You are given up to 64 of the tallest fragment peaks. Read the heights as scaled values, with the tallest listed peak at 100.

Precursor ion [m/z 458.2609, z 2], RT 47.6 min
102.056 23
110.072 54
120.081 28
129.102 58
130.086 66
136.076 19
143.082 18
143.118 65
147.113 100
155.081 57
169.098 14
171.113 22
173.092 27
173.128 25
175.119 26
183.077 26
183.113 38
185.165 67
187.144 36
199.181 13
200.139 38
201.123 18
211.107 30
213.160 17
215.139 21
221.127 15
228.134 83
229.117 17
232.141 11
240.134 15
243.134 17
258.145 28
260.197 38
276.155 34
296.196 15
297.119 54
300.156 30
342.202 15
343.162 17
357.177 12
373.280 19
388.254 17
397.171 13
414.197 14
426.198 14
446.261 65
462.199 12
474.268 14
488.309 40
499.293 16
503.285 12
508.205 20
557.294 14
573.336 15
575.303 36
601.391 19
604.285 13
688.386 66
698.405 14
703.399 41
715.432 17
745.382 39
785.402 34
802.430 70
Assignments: imm E = 102.056 | y1-H2O = 129.102 | y1-NH3 = 130.086 | y1 = 147.113 | a2 = 200.139 | b2-NH3 = 211.107 | b2 = 228.134 | y2-H2O = 258.145 | y2 = 276.155 | int(LEG) = 300.156 | int(NLE) = 357.177 | int(NLEG) = 414.197 | y4 = 446.261 | y5-H2O = 557.294 | y5 = 575.303 | y6 = 688.386 | y7-NH3 = 785.402 | y7 = 802.430
Match: INLEGLEK
Confidence in the match: 99%
Precursor error: -0.1 ppm
Intensity explained: 41%
Backbone bonds with an ion: 6 of 7
Precursor neutral mass: 914.507 Da
Order not fixed by the main ion series: G5-L6

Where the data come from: Species: Drosophila melanogaster. Cleavage enzyme: trypsin. Data were collected with HCD fragmentation on Q Exactive.